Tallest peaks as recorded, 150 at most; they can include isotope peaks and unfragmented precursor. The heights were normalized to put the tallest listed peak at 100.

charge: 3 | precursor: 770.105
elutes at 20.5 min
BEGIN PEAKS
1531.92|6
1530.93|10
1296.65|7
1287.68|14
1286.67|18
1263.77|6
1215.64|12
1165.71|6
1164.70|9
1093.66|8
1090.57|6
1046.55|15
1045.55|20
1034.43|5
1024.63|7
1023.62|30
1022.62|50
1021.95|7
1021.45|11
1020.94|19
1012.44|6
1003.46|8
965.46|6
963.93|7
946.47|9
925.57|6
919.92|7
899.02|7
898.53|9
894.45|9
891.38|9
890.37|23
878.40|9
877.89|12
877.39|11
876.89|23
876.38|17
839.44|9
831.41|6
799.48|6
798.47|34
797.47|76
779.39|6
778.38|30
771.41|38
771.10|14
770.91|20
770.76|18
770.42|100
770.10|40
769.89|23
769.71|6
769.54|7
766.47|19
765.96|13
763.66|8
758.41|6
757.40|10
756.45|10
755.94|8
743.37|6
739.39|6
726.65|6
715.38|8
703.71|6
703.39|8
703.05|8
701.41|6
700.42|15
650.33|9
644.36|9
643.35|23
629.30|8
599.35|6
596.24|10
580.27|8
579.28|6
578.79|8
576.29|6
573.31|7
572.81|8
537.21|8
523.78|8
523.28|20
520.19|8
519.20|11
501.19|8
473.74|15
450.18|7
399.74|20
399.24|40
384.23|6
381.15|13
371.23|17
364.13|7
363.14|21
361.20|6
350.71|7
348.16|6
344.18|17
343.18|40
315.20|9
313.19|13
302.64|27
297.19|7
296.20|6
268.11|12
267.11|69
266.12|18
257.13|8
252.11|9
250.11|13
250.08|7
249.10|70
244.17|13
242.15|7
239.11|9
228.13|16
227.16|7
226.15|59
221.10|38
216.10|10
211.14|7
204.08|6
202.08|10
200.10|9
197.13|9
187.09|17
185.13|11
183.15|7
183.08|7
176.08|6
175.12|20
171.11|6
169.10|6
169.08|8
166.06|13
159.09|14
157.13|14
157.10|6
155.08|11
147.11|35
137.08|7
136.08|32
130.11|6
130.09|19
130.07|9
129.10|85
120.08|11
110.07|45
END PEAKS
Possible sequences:
- ALQAEHQPAVVAAPKPPALPFR (99%)
Chemical formula: C107H170N30O27
Explained intensity: 31%
Protein match: 2-C-methyl-D-erythritol 2,4-cyclodiphosphate synthase (LOC100821610, I1ICM2)
Protein's organism: Brachypodium distachyon
Precursor neutral mass: 2307.293 Da
Cleavage: one end was not made by the enzyme
Explained peaks:
y1+	175.12
y6+	700.42
y6++	350.71
y7+	797.47
y7++	399.24
y8+	925.57
y9+	1022.62
y10+	1093.66
y11+	1164.70
y12+	1263.77
y15+	1530.93
y15++	765.96
y17++	898.53
b2+	185.13
b3+	313.19
b4+	384.23
b6+	650.33
b7+	778.38
b9+	946.47
b9++	473.74
b10+	1045.55
b10++	523.28
b11++	572.81
b12+	1215.64
a2+	157.13
precursor+++	770.10
internal VAA	242.15
internal APK	297.19
imm(H)	110.07
imm(F)	120.08
y7++ isotope	399.74
b10++ isotope	523.78
b11++ isotope	573.31
y6+ isotope	701.41
y15++ isotope	766.47
b7+ isotope	779.39
y7+ isotope	798.47
y7+ 2nd isotope	799.48
y9+ isotope	1023.62
y9+ 2nd isotope	1024.63
b10+ isotope	1046.55
y11+ isotope	1165.71
y15+ isotope	1531.92

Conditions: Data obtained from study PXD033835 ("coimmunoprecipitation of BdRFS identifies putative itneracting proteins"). Sample from Brachypodium distachyon. Sample details: material: leaf; health: healthy; extract: co-immunoprecipitation eluate, in-gel trypsin digest. Digestion enzyme: trypsin. Fragmentation: HCD; instrument: Q Exactive HF.